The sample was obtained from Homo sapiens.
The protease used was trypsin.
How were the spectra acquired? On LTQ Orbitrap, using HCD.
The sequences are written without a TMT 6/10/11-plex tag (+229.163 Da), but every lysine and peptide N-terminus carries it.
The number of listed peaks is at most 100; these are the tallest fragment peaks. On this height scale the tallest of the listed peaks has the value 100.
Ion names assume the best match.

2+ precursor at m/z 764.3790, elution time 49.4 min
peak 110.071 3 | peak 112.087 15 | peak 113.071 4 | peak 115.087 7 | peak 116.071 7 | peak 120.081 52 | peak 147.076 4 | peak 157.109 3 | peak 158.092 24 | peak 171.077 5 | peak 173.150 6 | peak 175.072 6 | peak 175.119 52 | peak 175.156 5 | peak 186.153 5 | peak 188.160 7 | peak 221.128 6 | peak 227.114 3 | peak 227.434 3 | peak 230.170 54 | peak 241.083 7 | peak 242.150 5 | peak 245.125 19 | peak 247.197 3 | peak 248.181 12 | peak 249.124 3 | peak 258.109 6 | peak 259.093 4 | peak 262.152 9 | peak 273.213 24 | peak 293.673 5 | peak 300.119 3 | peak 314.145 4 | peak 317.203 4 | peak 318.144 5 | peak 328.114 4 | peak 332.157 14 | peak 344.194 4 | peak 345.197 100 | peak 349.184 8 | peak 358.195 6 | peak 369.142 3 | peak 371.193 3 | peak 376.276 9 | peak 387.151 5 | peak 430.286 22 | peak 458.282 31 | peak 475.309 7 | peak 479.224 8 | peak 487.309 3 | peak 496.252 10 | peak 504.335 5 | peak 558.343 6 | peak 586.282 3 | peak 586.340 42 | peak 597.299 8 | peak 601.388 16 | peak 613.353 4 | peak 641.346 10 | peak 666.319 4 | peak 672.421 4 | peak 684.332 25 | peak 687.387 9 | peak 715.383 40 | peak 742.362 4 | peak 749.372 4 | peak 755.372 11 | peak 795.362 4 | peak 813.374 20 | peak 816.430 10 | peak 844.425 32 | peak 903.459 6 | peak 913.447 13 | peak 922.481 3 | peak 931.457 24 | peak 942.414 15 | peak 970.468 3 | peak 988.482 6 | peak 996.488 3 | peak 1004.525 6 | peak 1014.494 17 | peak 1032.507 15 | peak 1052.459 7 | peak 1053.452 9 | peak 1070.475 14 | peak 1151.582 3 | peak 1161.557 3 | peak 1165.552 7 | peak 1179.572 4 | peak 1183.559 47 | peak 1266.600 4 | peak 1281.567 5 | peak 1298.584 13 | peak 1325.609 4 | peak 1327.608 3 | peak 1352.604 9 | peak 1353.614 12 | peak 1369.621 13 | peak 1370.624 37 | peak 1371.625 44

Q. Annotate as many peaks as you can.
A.
ion	m/z
immonium R-NH3	112.087
immonium F	120.081
int. SS-CO	147.076
y1-H2O	157.109
y1-NH3	158.092
int. SS	175.072
y1	175.119
int. TF-CO	221.128
cleaved tag	230.170
int. EE-H2O	241.083
int. IQ	242.150
y2-NH3	245.125
int. TF	249.124
int. QE	258.109
int. EE	259.093
y2	262.152
a1	317.203
y3-NH3	332.157
b1	345.197
y3	349.184
int. QEE-H2O	369.142
int. IQE	371.193
int. QEE	387.151
a2	430.286
b2	458.282
y4-NH3	479.224
y4	496.252
a3	558.343
b3	586.340
y5	597.299
y6-H2O	666.319
y6	684.332
a4	687.387
b4	715.383
precursor-H2O++	755.372
y7-H2O	795.362
y7	813.374
a5	816.430
b5	844.425
a6	903.459
b6-H2O	913.447
b6	931.457
y8	942.414
b7-H2O	1014.494
b7	1032.507
y9-H2O	1052.459
y9-NH3	1053.452
y9	1070.475
a8	1151.582
b8-H2O	1161.557
y10-H2O	1165.552
b8	1179.572
y10	1183.559
b9	1266.600

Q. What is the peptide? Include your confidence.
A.
- DIQEESTFSSR	high